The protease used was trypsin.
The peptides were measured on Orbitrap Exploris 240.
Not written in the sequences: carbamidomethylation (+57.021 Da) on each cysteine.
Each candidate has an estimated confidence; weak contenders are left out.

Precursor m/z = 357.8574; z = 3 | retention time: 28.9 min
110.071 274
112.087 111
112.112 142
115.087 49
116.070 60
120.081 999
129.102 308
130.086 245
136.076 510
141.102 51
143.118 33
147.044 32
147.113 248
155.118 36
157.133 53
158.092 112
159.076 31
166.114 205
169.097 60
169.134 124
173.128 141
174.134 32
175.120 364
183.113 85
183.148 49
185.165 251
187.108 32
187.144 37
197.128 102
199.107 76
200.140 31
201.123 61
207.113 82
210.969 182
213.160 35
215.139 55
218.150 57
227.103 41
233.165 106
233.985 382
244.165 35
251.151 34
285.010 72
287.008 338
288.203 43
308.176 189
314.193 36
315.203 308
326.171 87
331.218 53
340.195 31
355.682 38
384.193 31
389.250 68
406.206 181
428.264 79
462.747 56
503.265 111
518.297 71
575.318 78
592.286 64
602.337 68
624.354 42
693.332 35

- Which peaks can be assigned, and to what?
  112.087 -> Imm-R-NH3 | 120.081 -> Imm-F | 136.076 -> Imm-Y | 158.092 -> y1-NH3 | 166.114 -> y2²⁺ | 175.120 -> y1 | 233.165 -> a2 | 314.193 -> y2-NH3 | 331.218 -> y2 | 355.682 -> y5²⁺ | 406.206 -> y6²⁺ | 462.747 -> y7²⁺ | 592.286 -> y4-NH3 | 693.332 -> y5-NH3

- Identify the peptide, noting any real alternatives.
  FLTTYDRR - firm, 99%